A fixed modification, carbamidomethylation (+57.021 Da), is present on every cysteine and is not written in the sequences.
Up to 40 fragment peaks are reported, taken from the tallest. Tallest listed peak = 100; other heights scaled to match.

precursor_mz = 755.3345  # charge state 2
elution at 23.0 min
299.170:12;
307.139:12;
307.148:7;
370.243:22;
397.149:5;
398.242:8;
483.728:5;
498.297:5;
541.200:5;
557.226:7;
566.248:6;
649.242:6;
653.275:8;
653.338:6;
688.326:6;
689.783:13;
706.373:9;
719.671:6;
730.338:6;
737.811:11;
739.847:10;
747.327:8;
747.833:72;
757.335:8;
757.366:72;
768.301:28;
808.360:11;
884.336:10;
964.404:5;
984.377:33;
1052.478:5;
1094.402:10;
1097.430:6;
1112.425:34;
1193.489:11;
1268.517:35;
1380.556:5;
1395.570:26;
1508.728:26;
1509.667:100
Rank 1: IQGVQTDDSCVCK - secure
Modified residues: only the fixed ones
Calculated mass: 1508.6599 Da
Precursor error: -3.6 ppm
Matched intensity: 47%
Cleavages seen: 8 of 12
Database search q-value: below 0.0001
Assignments: 307.139 = y(2), 566.248 = y(4), 653.275 = y(5), 768.301 = y(6), 984.377 = y(8), 1112.425 = y(9), 1268.517 = y(11), 299.170 = b(3), 398.242 = b(4), 1193.489 = y(10)-18, 689.783 = y(12)-18(2+), 370.243 = a(4), 1509.667 = precursor

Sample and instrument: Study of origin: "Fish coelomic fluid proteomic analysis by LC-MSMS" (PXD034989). The protease used was trypsin. The mass spectrometer was timsTOF Pro.